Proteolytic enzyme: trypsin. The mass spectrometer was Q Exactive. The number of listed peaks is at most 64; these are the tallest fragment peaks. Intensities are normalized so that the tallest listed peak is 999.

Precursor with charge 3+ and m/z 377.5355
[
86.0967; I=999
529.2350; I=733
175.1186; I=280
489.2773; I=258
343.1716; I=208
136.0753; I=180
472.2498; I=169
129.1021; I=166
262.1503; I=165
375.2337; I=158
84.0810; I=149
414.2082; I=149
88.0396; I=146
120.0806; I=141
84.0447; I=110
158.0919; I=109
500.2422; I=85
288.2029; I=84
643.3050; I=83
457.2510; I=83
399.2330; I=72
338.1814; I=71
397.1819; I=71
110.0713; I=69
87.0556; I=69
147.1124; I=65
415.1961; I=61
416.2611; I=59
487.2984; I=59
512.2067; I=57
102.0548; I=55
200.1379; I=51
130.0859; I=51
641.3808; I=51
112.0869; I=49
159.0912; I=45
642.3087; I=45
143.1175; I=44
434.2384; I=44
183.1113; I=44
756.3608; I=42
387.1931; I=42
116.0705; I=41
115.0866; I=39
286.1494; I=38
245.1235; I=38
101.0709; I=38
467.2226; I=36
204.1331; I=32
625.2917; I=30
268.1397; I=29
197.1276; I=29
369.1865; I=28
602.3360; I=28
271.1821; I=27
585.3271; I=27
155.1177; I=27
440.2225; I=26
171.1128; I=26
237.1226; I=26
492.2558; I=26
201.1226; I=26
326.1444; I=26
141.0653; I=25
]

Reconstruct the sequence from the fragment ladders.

A neutral mass of 1129.585 Da follows from the precursor at m/z 377.5355 with charge 3+.

We read the y series from the C-terminus, starting from water plus a proton (19.018):
y1 175.1186: +156.1008 = R
y2 262.1503: +87.0317 = S
y3 375.2337: +113.0834 = L/I
y4 489.2773: +114.0436 = N
Beyond the last y ion, up to the whole peptide (MH+): 641.31 = residues not identified by this step

From the N-terminus, the b series, with one proton (1.007) as its origin:
b? 343.1716: +342.1643 = a mass that would fit R + W
b? 414.2082: +71.0366 = A
b? 529.2350: +115.0268 = D
b? 756.3608: +227.1258 = a mass that would fit A + R, or L/I + N, or Q + V
MH+ minus water minus the last b ion: 356.22 = residues not identified by this step

Across the two ladders, b 529.2350 to the complement of y 489.2773: 113.09 = L/I

Putting the steps together: <gap 342.1643>ADLNLSR. This is not a full sequence. Mass does not tell L from I, so L stands for either.

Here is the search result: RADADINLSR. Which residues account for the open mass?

RAD accounts for the 342.1643 gap (calc. 342.165).
The whole peptide comes to 1129.584 Da, against 1129.585 measured.

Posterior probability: 99%
Assigned peaks: 86.0967 imm(L/I), 87.0556 imm(N), 88.0396 imm(D), 112.0869 imm(R-NH3), 158.0919 y1-NH3, 175.1186 y1, 183.1113 LS-H2O internal, 201.1226 LS internal, 245.1235 y2-NH3, 262.1503 y2, 326.1444 b3-NH3, 343.1716 b3, 375.2337 y3, 397.1819 b4-NH3, 414.2082 b4, 472.2498 y4-NH3, 489.2773 y4, 512.2067 b5-NH3, 529.2350 b5, 625.2917 b6-NH3, 756.3608 b7